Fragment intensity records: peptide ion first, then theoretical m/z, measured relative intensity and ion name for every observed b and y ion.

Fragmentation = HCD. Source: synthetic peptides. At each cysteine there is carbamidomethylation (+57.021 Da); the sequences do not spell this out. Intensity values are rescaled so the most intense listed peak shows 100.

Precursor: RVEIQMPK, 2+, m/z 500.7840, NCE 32
147.113	23	y1
244.166	100	y2
256.177	1	b2
313.685	8	b5^2+
375.206	10	y3
385.219	11	b3
498.303	17	b4
503.265	1	y4
616.349	2	y5
626.362	55	b5
745.391	1	y6
757.403	77	b6
844.460	2	y7

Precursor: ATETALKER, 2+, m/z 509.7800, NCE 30
173.092	52	b2
175.119	18	y1
302.135	14	b3
304.162	17	y2
359.216	42	y6^2+
403.182	14	b4
423.738	56	y7^2+
432.257	35	y3
474.261	92	y8^2+
545.341	54	y4
616.378	72	y5
717.425	100	y6
844.441	4	b8
846.468	96	y7
947.516	5	y8

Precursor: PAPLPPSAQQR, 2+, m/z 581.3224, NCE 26
169.097	11	b2
266.150	11	b3
379.234	26	b4
392.209	100	y7^2+
448.751	2	y8^2+
476.287	2	b5
497.277	54	y9^2+
532.796	8	y10^2+
686.358	8	y6
783.411	79	y7
896.495	4	y8
993.548	16	y9
1064.585	1	y10

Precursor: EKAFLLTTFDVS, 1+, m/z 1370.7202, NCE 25
258.145	3	b2
589.334	11	b5
702.419	36	b6
803.466	36	b7
904.514	33	b8
1051.582	36	b9
1166.609	65	b10
1265.678	100	b11

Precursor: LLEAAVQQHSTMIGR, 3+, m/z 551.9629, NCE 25
227.175	20	b2
232.140	2	y2
356.218	4	b3
427.255	2	b4
529.264	5	y9^2+
577.313	1	y5
578.798	10	y10^2+
614.317	18	y11^2+
649.835	36	y12^2+
664.345	3	y6
714.357	100	y13^2+
770.899	17	y14^2+
801.404	4	y7
929.462	3	y8
1057.521	3	y9

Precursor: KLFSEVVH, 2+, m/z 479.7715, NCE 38
156.077	100	y1
242.186	5	b2
255.145	33	y2
354.214	7	y3
389.255	2	b3
483.256	2	y4
570.288	8	y5
605.329	3	b5
704.398	3	b6
717.357	7	y6
830.441	2	y7